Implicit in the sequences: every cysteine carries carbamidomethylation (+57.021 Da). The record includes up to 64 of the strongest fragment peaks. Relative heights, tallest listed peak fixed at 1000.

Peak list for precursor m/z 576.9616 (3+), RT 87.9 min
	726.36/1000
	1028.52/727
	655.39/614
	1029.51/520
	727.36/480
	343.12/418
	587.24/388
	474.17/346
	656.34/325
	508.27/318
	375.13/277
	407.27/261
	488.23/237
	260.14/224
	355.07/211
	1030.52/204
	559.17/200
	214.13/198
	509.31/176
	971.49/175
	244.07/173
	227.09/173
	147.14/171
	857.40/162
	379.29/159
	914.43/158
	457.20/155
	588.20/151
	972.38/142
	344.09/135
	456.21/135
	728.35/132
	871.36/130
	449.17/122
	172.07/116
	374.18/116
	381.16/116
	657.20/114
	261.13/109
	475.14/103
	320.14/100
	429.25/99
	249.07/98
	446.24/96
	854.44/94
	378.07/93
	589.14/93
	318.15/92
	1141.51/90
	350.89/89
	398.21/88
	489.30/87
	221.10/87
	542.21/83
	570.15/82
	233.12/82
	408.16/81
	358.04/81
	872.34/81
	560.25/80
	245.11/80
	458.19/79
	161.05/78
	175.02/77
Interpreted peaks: nothing assigned
Suggested sequence: no peptide assigned

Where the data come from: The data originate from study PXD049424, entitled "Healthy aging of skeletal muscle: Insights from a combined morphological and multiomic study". The origin of the sample is Homo sapiens. The sample: material: skeletal muscle biopsy; clinical group: healthy (no neuromuscular disorder); extract: whole tissue protein lysate, tryptic digest. Protease for the digest: trypsin. The instrument in this experiment was Orbitrap Fusion Lumos; ions were fragmented by HCD. Fragment tolerance: 0.5 m/z.